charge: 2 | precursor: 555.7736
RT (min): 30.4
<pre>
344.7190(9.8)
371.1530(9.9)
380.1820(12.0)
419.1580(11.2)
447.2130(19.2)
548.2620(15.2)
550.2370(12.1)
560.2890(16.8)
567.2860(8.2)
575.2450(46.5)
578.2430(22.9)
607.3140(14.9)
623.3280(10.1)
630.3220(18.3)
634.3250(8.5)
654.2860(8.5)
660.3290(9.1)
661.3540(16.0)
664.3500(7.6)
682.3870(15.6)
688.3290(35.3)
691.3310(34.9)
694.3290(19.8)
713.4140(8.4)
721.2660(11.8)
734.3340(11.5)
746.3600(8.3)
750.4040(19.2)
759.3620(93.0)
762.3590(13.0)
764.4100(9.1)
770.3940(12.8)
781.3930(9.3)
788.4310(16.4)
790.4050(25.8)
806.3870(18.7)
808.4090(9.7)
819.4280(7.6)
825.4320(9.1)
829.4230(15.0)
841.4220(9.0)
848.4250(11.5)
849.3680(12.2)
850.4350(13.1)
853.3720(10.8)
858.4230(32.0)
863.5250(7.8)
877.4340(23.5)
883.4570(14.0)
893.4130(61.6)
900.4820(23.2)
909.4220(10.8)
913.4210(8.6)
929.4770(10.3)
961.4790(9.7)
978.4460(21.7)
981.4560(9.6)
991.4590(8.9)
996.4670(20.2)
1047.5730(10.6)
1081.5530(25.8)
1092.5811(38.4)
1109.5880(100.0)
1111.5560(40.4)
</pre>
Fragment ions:
  371.1530 b3-H2O+
  380.1820 b6++
  575.2450 b4+
  660.3290 a5+
  688.3290 b5+
  759.3620 b6+
  819.4280 y7-NH3+
  841.4220 b7-NH3+
  858.4230 b7+
  929.4770 b8+
Ranking:
1) HHNWIAVAY: 98%
Modifications: none
Chemical formula: C53H71N15O12
Error: -7.2 ppm
Backbone bonds with an ion: 5 of 8
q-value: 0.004
From protein: SH3KBP1-binding protein 1 (SHKBP1, Q8TBC3)
Precursor neutral mass: 1109.533 Da
Order not fixed by the main ion series: H1-W4

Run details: Derived from Homo sapiens. Sample details: material: pleural effusion cells; clinical group: epithelioid malignant pleural mesothelioma; extract: HLA class I peptides (W6/32 immunoprecipitation). The experiment did not involve protease digestion of the sample. The spectra were recorded on Bruker Daltonics timsTOF series.